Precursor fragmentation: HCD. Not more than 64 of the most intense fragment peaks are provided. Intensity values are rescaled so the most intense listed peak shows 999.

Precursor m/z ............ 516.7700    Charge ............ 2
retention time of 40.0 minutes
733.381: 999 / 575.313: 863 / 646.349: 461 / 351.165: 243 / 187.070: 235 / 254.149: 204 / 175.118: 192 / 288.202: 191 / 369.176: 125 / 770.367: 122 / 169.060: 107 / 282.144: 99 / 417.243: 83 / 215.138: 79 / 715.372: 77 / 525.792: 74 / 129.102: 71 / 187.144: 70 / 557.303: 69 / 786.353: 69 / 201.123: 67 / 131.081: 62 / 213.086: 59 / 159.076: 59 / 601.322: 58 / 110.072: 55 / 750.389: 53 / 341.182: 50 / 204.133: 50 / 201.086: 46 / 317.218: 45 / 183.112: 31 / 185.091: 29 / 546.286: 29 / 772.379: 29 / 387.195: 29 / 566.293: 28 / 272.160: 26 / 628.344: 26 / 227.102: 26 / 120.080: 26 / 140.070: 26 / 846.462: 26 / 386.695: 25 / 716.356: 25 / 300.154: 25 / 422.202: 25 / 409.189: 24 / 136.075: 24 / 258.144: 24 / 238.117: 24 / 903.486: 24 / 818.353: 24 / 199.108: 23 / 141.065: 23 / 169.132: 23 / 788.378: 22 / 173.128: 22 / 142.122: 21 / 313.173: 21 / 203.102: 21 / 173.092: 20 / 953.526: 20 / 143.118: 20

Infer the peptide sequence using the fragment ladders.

Precursor record: m/z 516.7700 | charge 2+ | neutral mass 1031.525 Da.

With water plus a proton (19.018) as the starting point, the y ladder from the C-terminus reads:
y1 175.118: +156.100 = R
y2 288.202: +113.084 = L/I
y3 417.243: +129.041 = E
y5 575.313: +158.070 = a gap that may be A + S, or G + T (this step gives no order)
y6 646.349: +71.036 = A
y7 733.381: +87.032 = S
y8 846.462: +113.081 = L/I
y9 903.486: +57.024 = G
Spacing between the final y ion and MH+: 129.05 = E

Starting from a proton (1.007), the b series reads from the N-terminus:
b? 187.070: +186.063 = a gap that may be W, or A + D, or E + G (this step gives no order)
b? 300.154: +113.084 = L/I

That gives EGLSA[gap 158.070]ELR; these steps do not settle the rest. Read L as L or I.

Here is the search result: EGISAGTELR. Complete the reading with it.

GT accounts for the 158.070 gap (calc. 158.069).
The peptide's calculated mass is 1031.525 Da.

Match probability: 99%
Assignments: {"175.118": "y(1)", "288.202": "y(2)", "417.243": "y(3)", "575.313": "y(5)", "646.349": "y(6)", "733.381": "y(7)", "846.462": "y(8)", "903.486": "y(9)", "187.070": "b(2)", "300.154": "b(3)", "557.303": "y(5)-18", "628.344": "y(6)-18", "715.372": "y(7)-18", "716.356": "y(7)-17", "169.060": "b(2)-18", "282.144": "b(3)-18", "369.176": "b(4)-18", "159.076": "a(2)", "272.160": "a(3)", "173.128": "int(IS-28)", "183.112": "int(IS-18)", "201.123": "int(IS)", "258.144": "int(GIS)"}